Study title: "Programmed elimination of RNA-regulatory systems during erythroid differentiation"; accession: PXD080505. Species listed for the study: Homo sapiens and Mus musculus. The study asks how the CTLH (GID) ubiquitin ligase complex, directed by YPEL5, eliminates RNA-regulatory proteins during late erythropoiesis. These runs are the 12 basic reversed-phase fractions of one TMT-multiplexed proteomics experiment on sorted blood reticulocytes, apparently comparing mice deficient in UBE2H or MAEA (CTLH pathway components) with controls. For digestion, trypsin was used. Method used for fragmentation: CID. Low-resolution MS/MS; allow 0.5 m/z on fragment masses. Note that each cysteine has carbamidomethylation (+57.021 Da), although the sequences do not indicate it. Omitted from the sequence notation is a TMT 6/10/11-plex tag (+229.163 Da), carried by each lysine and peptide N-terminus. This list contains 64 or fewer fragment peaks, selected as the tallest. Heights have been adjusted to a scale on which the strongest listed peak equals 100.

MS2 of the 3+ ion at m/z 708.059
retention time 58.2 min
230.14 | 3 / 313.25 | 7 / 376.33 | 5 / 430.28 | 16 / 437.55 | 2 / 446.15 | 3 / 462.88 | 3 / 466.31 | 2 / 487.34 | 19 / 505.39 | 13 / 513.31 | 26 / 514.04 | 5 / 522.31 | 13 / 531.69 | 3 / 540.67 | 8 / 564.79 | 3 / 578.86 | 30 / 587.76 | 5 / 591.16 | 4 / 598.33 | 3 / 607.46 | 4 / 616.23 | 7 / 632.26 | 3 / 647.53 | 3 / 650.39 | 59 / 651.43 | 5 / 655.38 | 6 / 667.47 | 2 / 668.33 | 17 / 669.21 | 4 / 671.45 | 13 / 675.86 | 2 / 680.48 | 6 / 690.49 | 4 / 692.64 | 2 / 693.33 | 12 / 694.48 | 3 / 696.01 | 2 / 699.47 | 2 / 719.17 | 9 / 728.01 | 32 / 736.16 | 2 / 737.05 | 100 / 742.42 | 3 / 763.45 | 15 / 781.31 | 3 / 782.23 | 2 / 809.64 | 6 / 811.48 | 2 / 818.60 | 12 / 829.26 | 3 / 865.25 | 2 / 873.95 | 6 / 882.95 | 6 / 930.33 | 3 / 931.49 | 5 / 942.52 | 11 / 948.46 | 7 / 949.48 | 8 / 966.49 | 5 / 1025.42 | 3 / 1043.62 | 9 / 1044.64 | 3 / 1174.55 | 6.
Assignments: no ion series assigned
Candidates, best first: none found
Observed mass: 2121.155 Da